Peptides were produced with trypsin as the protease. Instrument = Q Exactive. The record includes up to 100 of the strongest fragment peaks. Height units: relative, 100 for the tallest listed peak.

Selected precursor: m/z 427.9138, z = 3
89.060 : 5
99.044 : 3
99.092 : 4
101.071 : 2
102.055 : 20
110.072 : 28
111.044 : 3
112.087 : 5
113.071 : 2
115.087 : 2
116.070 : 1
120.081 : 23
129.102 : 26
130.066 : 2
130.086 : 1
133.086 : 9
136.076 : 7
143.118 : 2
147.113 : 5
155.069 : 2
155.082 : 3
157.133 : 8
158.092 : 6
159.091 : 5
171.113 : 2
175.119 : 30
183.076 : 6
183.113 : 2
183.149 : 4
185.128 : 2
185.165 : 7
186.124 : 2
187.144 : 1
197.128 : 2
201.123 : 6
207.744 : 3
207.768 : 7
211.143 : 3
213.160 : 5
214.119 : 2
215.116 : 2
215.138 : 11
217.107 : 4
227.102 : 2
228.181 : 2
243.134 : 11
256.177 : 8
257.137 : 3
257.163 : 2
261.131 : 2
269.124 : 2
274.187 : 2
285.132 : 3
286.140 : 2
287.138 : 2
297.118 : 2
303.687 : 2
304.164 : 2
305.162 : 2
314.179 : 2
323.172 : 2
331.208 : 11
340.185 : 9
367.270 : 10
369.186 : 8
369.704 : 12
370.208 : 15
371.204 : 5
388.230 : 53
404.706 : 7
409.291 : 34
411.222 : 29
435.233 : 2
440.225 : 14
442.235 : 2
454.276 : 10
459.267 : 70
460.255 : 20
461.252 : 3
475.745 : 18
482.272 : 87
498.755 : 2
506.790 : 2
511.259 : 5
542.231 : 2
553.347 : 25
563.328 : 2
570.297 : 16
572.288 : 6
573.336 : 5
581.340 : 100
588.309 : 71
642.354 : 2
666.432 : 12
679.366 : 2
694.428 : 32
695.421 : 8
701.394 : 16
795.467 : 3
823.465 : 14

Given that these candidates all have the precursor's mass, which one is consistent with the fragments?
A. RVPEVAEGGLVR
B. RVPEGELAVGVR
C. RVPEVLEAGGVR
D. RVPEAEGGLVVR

C fits best. Series b and y, matched ions: 6 for A, 5 for B, 12 for C and 4 for D.

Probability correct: 99%
Peak labels: 581.34 b5; 482.27 b4; 588.31 y6; 459.27 y5; 388.23 y4; 694.43 b6; 175.12 y1; 553.35 a5; 120.08 b2-NH3++; 102.06 immonium E; 570.30 y6-H2O; 701.39 y7; 823.47 b7; 666.43 a6; 331.21 y3; 243.13 int LE; 215.14 int LE-CO; 454.28 a4; 256.18 b2; 185.17 int VL-CO; 158.09 y1-NH3; 213.16 int VL; 371.20 y4-NH3; 112.09 immonium R-NH3; 795.47 a7; 274.19 y2; 563.33 b5-H2O; 257.16 y2-NH3; 227.10 int PE; 214.12 int GGV; 197.13 int VP; 314.18 y3-NH3; 228.18 a2